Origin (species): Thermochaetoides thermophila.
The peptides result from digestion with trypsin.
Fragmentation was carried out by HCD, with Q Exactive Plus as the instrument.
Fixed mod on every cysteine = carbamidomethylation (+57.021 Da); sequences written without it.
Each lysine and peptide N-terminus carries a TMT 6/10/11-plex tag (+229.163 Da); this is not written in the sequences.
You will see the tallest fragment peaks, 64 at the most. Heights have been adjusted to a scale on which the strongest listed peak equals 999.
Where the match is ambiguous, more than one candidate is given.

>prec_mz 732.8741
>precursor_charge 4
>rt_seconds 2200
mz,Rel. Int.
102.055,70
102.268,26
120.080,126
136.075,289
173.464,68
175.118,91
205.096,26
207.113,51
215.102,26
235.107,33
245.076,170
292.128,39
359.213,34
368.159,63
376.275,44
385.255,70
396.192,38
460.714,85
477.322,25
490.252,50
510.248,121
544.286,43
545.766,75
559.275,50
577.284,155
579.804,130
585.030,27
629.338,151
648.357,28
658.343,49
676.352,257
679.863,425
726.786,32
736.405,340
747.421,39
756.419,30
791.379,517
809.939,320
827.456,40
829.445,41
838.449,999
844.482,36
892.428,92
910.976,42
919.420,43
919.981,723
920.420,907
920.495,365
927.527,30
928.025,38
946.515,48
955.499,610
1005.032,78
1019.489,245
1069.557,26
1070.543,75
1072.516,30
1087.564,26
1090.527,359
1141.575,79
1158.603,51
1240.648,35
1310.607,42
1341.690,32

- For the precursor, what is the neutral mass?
  The neutral mass is 2927.467 Da, from (m/z − 1.00728) × 4.

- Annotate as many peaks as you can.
  175.118 is y1 +R | 385.255 is y3 +PI | 844.482 is y7 | 1087.564 is y9 +NE | 544.286 is y9++ | 1158.603 is y10 +A | 579.804 is y10++ | 629.338 is y11++ +V | 679.863 is y12++ +T | 736.405 is y13++ +L | 809.939 is y14++ +F | 838.449 is y15++ +G | 919.981 is y16++ +Y | 955.499 is y17++ +A | 1005.032 is y18++ +V | 1069.557 is y19++ +E | 359.213 is b1 +E | 490.252 is b2 +M | 577.284 is b3 +S | 676.352 is b4 +V | 791.379 is b5 +D | 920.420 is b6 +E | 1019.489 is b7 +V | 1090.527 is b8 +A | 1310.607 is b10 +YG | 756.419 is y6-NH3 | 827.456 is y7-NH3 | 1070.543 is y9-NH3 | 1141.575 is y10-NH3 | 1240.648 is y11-NH3 | 1341.690 is y12-NH3 | 829.445 is y15-H2O++ | 910.976 is y16-H2O++ | 559.275 is b3-H2O | 658.343 is b4-H2O | 1072.516 is b8-H2O | 648.357 is a4 | 892.428 is a6 | 205.096 is internal GF | 207.113 is internal AY-CO | 215.102 is internal VD | 235.107 is internal AY | 245.076 is internal DE | 292.128 is internal AYG | 368.159 is internal YGF | 102.055 is imm. E | 120.080 is imm. F | 136.075 is imm. Y

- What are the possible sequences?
  EMSVDEVAYGFLTVANEAMTRPIR - 99%

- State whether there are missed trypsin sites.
  No site was missed.

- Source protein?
  Putative oxysterol binding protein (CTHT_0051110, G0SDA8, Chaetomium thermophilum), residues 1507 to 1530.

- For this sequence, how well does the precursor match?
  From the calculated m/z, 732.8754, an error of -1.7 ppm follows.

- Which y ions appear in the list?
  y1, y3, y7, y9, y10, y11, y12, y13, y14, y15, y16, y17, y18 and y19.